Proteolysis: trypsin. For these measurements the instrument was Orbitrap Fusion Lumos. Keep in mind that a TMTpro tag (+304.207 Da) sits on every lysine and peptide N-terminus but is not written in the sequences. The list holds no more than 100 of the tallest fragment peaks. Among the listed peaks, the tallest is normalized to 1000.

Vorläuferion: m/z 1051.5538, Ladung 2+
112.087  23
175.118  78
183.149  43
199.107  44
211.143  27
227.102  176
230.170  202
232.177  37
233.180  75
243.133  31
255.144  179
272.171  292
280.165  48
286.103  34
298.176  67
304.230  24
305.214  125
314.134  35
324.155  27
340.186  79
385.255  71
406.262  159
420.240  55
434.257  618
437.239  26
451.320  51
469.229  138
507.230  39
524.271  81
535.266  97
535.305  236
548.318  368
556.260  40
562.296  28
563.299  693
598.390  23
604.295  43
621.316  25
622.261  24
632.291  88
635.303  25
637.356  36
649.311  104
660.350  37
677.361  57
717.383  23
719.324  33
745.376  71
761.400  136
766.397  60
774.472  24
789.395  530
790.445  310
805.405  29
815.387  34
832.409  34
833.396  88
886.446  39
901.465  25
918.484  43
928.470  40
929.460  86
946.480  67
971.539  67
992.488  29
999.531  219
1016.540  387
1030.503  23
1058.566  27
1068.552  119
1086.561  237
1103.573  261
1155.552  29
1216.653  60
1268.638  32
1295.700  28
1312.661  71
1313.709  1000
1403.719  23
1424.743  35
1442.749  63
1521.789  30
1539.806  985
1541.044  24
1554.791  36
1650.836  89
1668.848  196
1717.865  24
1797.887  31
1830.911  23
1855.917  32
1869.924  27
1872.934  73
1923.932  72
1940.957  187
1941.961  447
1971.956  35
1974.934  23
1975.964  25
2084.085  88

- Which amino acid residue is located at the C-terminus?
  R, arginine.

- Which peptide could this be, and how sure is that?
  #1 EEPEPLSPELEYIPR (prob. 99%)

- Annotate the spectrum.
  175.118 y1; 272.171 y2; 385.255 y3; 548.318 y4; 677.361 y5; 790.445 y6; 1016.540 y8; 1103.573 y9; 1216.653 y10; 1313.709 y11; 1442.749 y12; 1539.806 y13; 1668.848 y14; 434.257 b1; 563.299 b2; 660.350 b3; 789.395 b4; 886.446 b5; 999.531 b6; 1086.561 b7; 1312.661 b9; 1554.791 b11; 255.144 y2-NH3; 1295.700 y11-H2O; 1424.743 y12-H2O; 1521.789 y13-H2O; 761.400 y13-H2O++; 1650.836 y14-H2O; 1068.552 b7-H2O; 406.262 a1; 535.305 a2; 971.539 a6; 1058.566 a7; 183.149 int PL-CO; 199.107 int EP-CO; 211.143 int PL; 227.102 int EP; 243.133 int EL; 280.165 int PLS-H2O; 298.176 int PLS; 314.134 int SPE; 324.155 int PEP; 340.186 int EPL; 437.239 int PEPL; 469.229 int PELE; 524.271 int PEPLS; 632.291 int PELEY; 637.356 int PLSPEL; 745.376 int PELEYI; 112.087 imm R-NH3; 305.214 cleaved tag

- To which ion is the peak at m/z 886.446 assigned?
  Assignment for m/z 886.446: b5, i.e. the first 5 residues (EEPEP), charge 1+.

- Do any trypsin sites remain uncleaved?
  Zero missed sites.